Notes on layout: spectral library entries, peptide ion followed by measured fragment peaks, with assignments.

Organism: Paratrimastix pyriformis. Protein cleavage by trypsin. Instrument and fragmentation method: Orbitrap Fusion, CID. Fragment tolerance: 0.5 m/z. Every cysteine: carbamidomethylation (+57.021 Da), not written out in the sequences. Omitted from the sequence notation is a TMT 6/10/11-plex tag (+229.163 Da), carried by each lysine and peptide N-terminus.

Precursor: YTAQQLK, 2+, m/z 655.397
230.27: 355
301.21: 27
365.21: 128 (a1)
376.32: 397 (y1)
393.28: 376 (b1)
450.31: 86 (y6-H2O^2+)
466.40: 52 (a2)
489.40: 310 (y2)
490.26: 23 (y2 13C)
494.29: 220 (b2)
521.18: 29
537.36: 51 (a3)
547.75: 149
565.22: 208 (b3)
565.98: 24
578.11: 79
580.66: 29
582.32: 27
599.28: 31
600.36: 53 (y3-NH3)
617.46: 261 (y3)
620.17: 29
623.35: 175
624.60: 28
632.36: 31
633.30: 248
634.58: 999
635.59: 102
637.62: 79
646.64: 782 (parent-H2O^2+)
647.84: 31
665.36: 42 (a4)
693.31: 273 (b4)
707.26: 37
710.30: 33
727.44: 26 (y4-H2O)
728.42: 87 (y4-NH3)
745.45: 247 (y4)
779.94: 195
793.45: 33 (a5)
816.50: 403 (y5)
817.63: 39 (y5 13C)
821.39: 340 (b5)
822.70: 28
890.41: 37
895.54: 29
896.14: 27
900.67: 23
906.54: 42 (a6)
917.65: 702 (y6)
934.67: 324 (b6)
952.60: 73
992.71: 28
1080.71: 259
1081.61: 32
1137.76: 72
1138.78: 25
1151.79: 166
1152.79: 168
1153.74: 73
1154.80: 556
1155.77: 719
1156.66: 36
1157.46: 25
Match confidence: 99%